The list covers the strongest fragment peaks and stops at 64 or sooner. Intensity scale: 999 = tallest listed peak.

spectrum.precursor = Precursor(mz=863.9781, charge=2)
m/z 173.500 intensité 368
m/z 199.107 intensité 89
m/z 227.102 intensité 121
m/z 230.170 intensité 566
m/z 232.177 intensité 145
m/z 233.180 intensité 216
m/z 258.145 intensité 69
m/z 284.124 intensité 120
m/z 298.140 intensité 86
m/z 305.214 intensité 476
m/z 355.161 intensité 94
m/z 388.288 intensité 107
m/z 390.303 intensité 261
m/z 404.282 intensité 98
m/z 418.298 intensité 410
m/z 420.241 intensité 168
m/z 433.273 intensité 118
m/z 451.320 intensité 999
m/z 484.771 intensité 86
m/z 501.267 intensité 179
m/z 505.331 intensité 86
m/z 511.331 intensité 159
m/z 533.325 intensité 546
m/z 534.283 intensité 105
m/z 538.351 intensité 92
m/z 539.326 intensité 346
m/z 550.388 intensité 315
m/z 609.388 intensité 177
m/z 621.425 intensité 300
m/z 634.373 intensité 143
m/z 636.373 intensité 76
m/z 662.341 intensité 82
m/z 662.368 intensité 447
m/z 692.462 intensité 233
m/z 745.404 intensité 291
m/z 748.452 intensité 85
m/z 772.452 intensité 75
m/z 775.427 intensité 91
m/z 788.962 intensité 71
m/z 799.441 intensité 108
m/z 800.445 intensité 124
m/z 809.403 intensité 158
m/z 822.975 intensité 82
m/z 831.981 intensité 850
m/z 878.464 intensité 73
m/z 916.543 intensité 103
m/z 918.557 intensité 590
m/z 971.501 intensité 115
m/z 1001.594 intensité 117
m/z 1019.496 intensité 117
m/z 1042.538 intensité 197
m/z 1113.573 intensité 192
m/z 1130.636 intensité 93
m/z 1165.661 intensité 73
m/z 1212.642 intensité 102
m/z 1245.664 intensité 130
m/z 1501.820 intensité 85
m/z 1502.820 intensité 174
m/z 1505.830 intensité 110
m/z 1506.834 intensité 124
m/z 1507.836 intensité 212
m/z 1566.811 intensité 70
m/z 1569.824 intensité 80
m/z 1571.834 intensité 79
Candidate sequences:
- (tmtpro)-IDEM(ox)PEAAVK(tmtpro)	99%
Mods: a TMTpro tag on the N-terminus, oxidation on M4 and a TMTpro tag on K10; Elemental formula: C63[13C]14H129N13[15N]4O24S; Share of listed intensity explained: 56%; Backbone bonds with an ion: 8 of 9; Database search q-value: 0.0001; Source protein: Hepatoma-derived growth factor (Hdgf, Q8VHK7); Taxon: Rattus norvegicus
Peaks accounted for:
m/z 173.500 intensité 368 = ?
m/z 199.107 intensité 89 = ?
m/z 227.102 intensité 121 = ?
m/z 230.170 intensité 566 = ?
m/z 232.177 intensité 145 = ?
m/z 233.180 intensité 216 = ?
m/z 258.145 intensité 69 = ?
m/z 284.124 intensité 120 = ?
m/z 298.140 intensité 86 = int(PEA)
m/z 305.214 intensité 476 = whole tag
m/z 355.161 intensité 94 = ?
m/z 388.288 intensité 107 = ?
m/z 390.303 intensité 261 = a1
m/z 404.282 intensité 98 = ?
m/z 418.298 intensité 410 = b1
m/z 420.241 intensité 168 = ?
m/z 433.273 intensité 118 = ?
m/z 451.320 intensité 999 = y1
m/z 484.771 intensité 86 = ?
m/z 501.267 intensité 179 = ?
m/z 505.331 intensité 86 = a2
m/z 511.331 intensité 159 = ?
m/z 533.325 intensité 546 = b2
m/z 534.283 intensité 105 = ?
m/z 538.351 intensité 92 = ?
m/z 539.326 intensité 346 = ?
m/z 550.388 intensité 315 = y2
m/z 609.388 intensité 177 = ?
m/z 621.425 intensité 300 = y3
m/z 634.373 intensité 143 = a3
m/z 636.373 intensité 76 = ?
m/z 662.341 intensité 82 = ?
m/z 662.368 intensité 447 = b3
m/z 692.462 intensité 233 = y4
m/z 745.404 intensité 291 = b4-CH4SO
m/z 748.452 intensité 85 = ?
m/z 772.452 intensité 75 = ?
m/z 775.427 intensité 91 = ?
m/z 788.962 intensité 71 = ?
m/z 799.441 intensité 108 = ?
m/z 800.445 intensité 124 = ?
m/z 809.403 intensité 158 = b4
m/z 822.975 intensité 82 = ?
m/z 831.981 intensité 850 = prec-CH4SO++
m/z 878.464 intensité 73 = ?
m/z 916.543 intensité 103 = ?
m/z 918.557 intensité 590 = y6
m/z 971.501 intensité 115 = b6-CH4SO
m/z 1001.594 intensité 117 = y7-CH4SO
m/z 1019.496 intensité 117 = ?
m/z 1042.538 intensité 197 = b7-CH4SO
m/z 1113.573 intensité 192 = b8-CH4SO
m/z 1130.636 intensité 93 = y8-CH4SO
m/z 1165.661 intensité 73 = ?
m/z 1212.642 intensité 102 = b9-CH4SO
m/z 1245.664 intensité 130 = y9-CH4SO
m/z 1501.820 intensité 85 = ?
m/z 1502.820 intensité 174 = ?
m/z 1505.830 intensité 110 = ?
m/z 1506.834 intensité 124 = ?
m/z 1507.836 intensité 212 = ?
m/z 1566.811 intensité 70 = ?
m/z 1569.824 intensité 80 = ?
m/z 1571.834 intensité 79 = ?

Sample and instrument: Taxon: Rattus norvegicus. Sample details: material: whole brain. Proteins were subjected to digestion with trypsin. Tandem mass spectra were obtained on Orbitrap Fusion by means of HCD fragmentation.